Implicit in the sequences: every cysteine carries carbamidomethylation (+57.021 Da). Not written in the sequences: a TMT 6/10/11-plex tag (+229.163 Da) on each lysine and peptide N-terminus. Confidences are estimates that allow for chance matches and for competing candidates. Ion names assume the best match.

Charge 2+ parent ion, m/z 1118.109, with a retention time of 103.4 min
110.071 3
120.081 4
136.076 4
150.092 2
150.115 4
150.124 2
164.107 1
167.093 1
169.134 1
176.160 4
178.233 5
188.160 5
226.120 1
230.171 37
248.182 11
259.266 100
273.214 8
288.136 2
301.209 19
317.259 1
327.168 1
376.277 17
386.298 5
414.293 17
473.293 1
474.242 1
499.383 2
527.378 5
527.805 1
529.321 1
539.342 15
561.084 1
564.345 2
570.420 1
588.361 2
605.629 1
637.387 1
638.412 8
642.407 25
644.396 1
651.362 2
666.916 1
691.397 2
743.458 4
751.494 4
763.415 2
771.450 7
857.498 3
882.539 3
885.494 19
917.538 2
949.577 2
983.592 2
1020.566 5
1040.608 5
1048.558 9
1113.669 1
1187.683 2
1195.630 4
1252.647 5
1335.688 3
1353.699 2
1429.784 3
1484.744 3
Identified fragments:
376.277,y_1
539.342,y_2
638.412,y_3
751.494,y_4
882.539,y_5
983.592,y_6
1040.608,y_7
1187.683,y_8
301.209,b_1
414.293,b_2
527.378,b_3
642.407,b_4
771.450,b_5
885.494,b_6
1048.558,b_7
1195.630,b_8
1252.647,b_9
1353.699,b_10
1484.744,b_11
1335.688,b_10-H2O
273.214,a_1
386.298,a_2
499.383,a_3
743.458,a_5
857.498,a_6
1020.566,a_7
120.081,imm. F
136.076,imm. Y
230.171,intact tag
Rank 1: ALLDENYFGTMLVYK
ID confidence: 0.99
Formula: C99[13C]8H165N19[15N]2O28S
Bonds covered: 14 of 14
Protein: Phosphate acetyltransferase (pta, P39646)
Location: 101-115
Organism: Bacillus subtilis
Observed mass: 2234.203 Da
Residues the ladder does not order: none

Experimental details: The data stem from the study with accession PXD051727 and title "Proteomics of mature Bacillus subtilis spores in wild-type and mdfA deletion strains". The analysed material came from Bacillus subtilis PY79. Recorded for this sample: strain: PY79; material: mature spores; extract: high pH reversed-phase peptide fraction; fraction: 6. The enzyme used for digestion was trypsin. What were the spectra measured on? Orbitrap Fusion.